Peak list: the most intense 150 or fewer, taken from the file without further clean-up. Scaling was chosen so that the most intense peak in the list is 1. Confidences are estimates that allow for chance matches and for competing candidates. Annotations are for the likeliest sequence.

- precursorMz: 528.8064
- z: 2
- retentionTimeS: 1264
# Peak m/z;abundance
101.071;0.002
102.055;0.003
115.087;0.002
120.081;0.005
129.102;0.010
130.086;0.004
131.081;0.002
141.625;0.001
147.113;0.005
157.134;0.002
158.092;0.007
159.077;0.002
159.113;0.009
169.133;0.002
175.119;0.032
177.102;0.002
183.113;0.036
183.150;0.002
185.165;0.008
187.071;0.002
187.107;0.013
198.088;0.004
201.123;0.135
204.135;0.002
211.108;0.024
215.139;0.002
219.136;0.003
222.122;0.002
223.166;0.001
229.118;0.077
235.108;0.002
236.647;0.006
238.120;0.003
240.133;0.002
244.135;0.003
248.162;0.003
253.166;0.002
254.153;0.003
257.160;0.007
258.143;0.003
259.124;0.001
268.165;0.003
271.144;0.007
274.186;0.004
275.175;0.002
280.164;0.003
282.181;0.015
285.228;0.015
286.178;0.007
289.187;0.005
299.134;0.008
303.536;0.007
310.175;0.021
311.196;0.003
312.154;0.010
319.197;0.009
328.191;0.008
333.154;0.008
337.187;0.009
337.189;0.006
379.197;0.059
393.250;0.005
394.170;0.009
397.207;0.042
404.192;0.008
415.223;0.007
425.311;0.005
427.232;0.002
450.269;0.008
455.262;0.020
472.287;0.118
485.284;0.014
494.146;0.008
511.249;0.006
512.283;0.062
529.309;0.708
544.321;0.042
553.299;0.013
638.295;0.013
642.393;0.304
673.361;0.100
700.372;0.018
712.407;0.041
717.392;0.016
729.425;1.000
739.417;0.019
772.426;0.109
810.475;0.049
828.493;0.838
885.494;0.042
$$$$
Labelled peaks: [(175.119, "y1 +R"), (274.186, "y2 +V"), (472.287, "y4 +PT"), (642.393, "y6 +LG"), (729.425, "y7 +S"), (828.493, "y8 +V"), (229.118, "b2 +EV"), (415.223, "b4 +VS"), (158.092, "y1-NH3"), (257.160, "y2-NH3"), (455.262, "y4-NH3"), (512.283, "y5-NH3"), (810.475, "y8-H2O"), (211.108, "b2-H2O"), (310.175, "b3-H2O"), (397.207, "b4-H2O"), (102.055, "a1"), (201.123, "a2"), (159.113, "internal VS-CO"), (187.107, "internal VS"), (240.133, "internal SLG-H2O"), (258.143, "internal SLG"), (268.165, "internal LGP"), (286.178, "internal VVS")]
Best candidate: EVVSLGPTVR
Confidence: very high
Modified residues: none
Explained intensity: 65%
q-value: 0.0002
From protein: Small ribosomal subunit protein uS11 (RPS14, P46295)
Observed mass: 1055.598 Da

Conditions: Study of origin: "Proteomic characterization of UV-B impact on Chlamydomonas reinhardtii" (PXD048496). The biological source of the sample is Chlamydomonas reinhardtii. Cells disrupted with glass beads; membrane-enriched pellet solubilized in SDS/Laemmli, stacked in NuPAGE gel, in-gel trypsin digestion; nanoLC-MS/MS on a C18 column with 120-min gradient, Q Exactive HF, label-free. Sample conditions: material: cells, membrane-enriched pellet; treatment: UV-B; time: 16 h; medium: High Salt Medium. Digest: trypsin. Which instrument? Q Exactive HF.